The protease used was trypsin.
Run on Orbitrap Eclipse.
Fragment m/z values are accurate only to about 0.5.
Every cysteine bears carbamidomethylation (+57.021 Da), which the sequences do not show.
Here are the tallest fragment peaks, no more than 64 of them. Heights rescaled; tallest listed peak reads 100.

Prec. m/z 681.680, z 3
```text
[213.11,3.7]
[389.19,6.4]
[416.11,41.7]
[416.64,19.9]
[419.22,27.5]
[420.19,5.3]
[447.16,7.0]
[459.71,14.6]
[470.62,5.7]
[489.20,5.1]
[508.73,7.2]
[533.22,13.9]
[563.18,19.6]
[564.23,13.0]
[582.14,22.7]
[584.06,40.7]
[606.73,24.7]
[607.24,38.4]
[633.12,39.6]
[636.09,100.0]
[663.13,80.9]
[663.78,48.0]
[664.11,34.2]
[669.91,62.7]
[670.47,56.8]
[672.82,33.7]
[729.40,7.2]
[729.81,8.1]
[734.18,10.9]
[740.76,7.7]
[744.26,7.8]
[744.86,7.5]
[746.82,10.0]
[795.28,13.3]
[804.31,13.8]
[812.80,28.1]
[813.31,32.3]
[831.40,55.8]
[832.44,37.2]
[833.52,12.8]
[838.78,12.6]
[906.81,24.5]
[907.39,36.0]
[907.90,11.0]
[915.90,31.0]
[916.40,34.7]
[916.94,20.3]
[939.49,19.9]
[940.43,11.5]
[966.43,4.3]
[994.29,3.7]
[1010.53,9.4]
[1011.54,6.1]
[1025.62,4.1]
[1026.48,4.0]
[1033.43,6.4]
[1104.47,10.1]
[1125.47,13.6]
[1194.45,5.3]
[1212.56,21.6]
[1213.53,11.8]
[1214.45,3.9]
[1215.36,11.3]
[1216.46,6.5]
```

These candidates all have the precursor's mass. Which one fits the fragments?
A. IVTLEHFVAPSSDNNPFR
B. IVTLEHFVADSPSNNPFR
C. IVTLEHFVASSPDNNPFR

B; IVTLEHFVADSPSNNPFR. Matching b and y ions: 12 for A, 19 for B and 11 for C.

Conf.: 0.99
Peak identities:
* 419.22 = y3
* 533.22 = y4
* 734.18 = y6
* 831.40 = y7
* 416.11 = y7 2+
* 459.71 = y8 2+
* 1033.43 = y9
* 1104.47 = y10
* 744.26 = y13 2+
* 916.40 = y16 2+
* 213.11 = b2
* 939.49 = b8
* 1010.53 = b9
* 1125.47 = b10
* 563.18 = b10 2+
* 1212.56 = b11
* 607.24 = b11 2+
* 813.31 = b15 2+
* 746.82 = b14-H2O 2+
* 420.19 = y3 isotope
* 832.44 = y7 isotope
* 940.43 = b8 isotope
* 1011.54 = b9 isotope
* 1213.53 = b11 isotope